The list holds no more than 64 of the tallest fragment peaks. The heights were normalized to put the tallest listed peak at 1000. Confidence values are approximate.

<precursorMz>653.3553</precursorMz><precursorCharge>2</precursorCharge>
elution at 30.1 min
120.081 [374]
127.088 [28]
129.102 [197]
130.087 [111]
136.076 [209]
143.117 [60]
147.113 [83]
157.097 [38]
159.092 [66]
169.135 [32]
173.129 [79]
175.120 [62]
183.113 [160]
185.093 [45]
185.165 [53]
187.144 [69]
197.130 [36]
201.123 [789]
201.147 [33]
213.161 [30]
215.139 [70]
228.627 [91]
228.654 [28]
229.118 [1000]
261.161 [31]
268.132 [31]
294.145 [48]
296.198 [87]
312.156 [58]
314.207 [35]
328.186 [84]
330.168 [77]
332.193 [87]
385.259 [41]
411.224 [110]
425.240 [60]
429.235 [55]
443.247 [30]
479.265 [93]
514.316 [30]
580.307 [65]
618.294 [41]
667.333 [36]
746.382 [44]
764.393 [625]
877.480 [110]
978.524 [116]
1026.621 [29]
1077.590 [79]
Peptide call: VEVTLPSTFGQK
Estimated confidence: 99%
Modifications: none
Monoisotopic mass: 1304.6976 Da
Precursor mass error: -1.2 ppm
Bonds covered: 9 of 11
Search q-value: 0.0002
Observed mass: 1304.696 Da
Ions assigned: 147.113 = y1 | 332.193 = y3 | 479.265 = y4 | 580.307 = y5 | 667.333 = y6 | 764.393 = y7 | 877.480 = y8 | 978.524 = y9 | 1077.590 = y10 | 229.118 = b2 | 328.186 = b3 | 429.235 = b4 | 129.102 = y1-H2O | 130.087 = y1-NH3 | 746.382 = y7-H2O | 411.224 = b4-H2O | 201.123 = a2 | 157.097 = int. PS-CO | 185.093 = int. PS | 187.144 = int. TL-CO | 197.130 = int. TL-H2O | 215.139 = int. TL | 296.198 = int. VTL-H2O | 312.156 = int. EVT-H2O | 314.207 = int. VTL | 330.168 = int. EVT | 443.247 = int. EVTL | 120.081 = F immonium

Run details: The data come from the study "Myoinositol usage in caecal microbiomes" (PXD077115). This sample is of Gallus gallus origin. The study asks how gut bacteria of laying hens use myo-inositol, using anaerobic enrichment cultures from ileal and caecal digesta of three hens grown in minimal medium without myo-inositol, with unlabelled myo-inositol or with 13C-labelled myo-inositol. Cultures were sampled over a 36 h time course for metaproteomics with protein stable-isotope probing and 13C-NMR metabolomics. Sample conditions: material: enrichment culture cell pellet from caecal digesta; treatment: 13C-labelled myo-inositol, 1 mM; dose: 1 mM; time: 8 hour incubation; medium: anaerobic minimal medium, 39 °C. Peptides were generated by digestion with trypsin. The spectra come from Q Exactive HF, and fragmentation was by HCD.